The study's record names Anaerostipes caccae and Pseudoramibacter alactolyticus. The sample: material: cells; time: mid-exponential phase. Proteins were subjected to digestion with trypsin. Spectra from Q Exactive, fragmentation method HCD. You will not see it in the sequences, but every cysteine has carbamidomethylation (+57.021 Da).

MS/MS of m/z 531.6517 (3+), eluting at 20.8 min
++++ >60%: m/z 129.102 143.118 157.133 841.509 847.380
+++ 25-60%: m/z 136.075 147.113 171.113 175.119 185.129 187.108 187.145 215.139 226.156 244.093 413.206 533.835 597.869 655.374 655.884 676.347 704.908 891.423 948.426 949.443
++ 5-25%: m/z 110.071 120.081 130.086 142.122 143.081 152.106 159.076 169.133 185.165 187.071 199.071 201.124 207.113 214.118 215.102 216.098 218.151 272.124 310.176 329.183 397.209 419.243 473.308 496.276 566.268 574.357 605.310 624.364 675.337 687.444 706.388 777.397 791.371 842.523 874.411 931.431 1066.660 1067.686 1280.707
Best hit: ALVDGAPKPLKEGVAK 90%
PTMs: none; Monoisotopic mass: 1591.9297 Da; Mass error: +2.2 ppm; Bonds covered: 7 of 15; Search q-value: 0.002; Protein: Large ribosomal subunit protein bL12 (rplL, E6MHS8); Position in protein: 90-105; Organism: Pseudoramibacter alactolyticus; Order not fixed by the main ion series: A1-L2, G5-A6, P7-K8, P9-V14
Peaks accounted for:
y1-H2O: 129.102
y1-NH3: 130.086
y1: 147.113
a2: 157.133
b2: 185.129
y2-NH3: 201.124
y2: 218.151
internal DGA: 244.093
internal VDG: 272.124
y10^2+: 533.835
y12^2+: 597.869
y13^2+: 655.374
y14^2+: 704.908
y8: 841.509
y10: 1066.660